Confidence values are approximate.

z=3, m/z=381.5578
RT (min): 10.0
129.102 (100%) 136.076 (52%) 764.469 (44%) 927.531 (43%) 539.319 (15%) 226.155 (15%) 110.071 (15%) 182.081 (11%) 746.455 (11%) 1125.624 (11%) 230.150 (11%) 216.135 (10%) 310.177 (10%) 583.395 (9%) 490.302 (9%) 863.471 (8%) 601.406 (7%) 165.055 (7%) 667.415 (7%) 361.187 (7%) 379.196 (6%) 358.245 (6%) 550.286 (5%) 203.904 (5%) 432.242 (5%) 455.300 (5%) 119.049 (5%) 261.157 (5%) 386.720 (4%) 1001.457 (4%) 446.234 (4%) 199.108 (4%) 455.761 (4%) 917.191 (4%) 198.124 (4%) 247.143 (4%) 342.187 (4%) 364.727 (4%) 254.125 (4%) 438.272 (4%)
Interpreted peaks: 136.076 -> imm Y, 182.081 -> y1, 198.124 -> b2-H2O, 199.108 -> b2-NH3, 216.135 -> b2, 226.155 -> int PK, 230.150 -> int KT, 261.157 -> y4-H2O++, 310.177 -> y2, 358.245 -> int KTK, 361.187 -> b3-H2O, 379.196 -> b3, 438.272 -> y3, 455.300 -> int PKTK, 455.761 -> y7-NH3++, 539.319 -> y4, 583.395 -> int PKTKK, 667.415 -> y5, 746.455 -> y6-H2O, 764.469 -> y6, 927.531 -> y7
Putative IDs:
  SKYPKTKKY (prob. 99%)
Mods: none; Theoretical neutral mass: 1141.6495 Da; Error: +1.8 ppm; Matched intensity: 57%; Bond coverage: 7 of 8; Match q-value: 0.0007; From protein: Histone-lysine N-methyltransferase SETD5 (SETD5, Q9C0A6); Residues: 694-702; Residues whose order the peaks leave open: S1-K2

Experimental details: The sample material stems from Homo sapiens. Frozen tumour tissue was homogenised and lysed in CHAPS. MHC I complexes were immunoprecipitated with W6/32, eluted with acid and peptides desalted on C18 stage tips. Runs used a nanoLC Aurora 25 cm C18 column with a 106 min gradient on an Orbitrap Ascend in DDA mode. The sample: material: primary tumor tissue (colon); clinical group: colorectal adenocarcinoma; extract: HLA class I peptides (W6/32 immunoprecipitation). The workflow contained no protease digestion step. Measured on Orbitrap Ascend.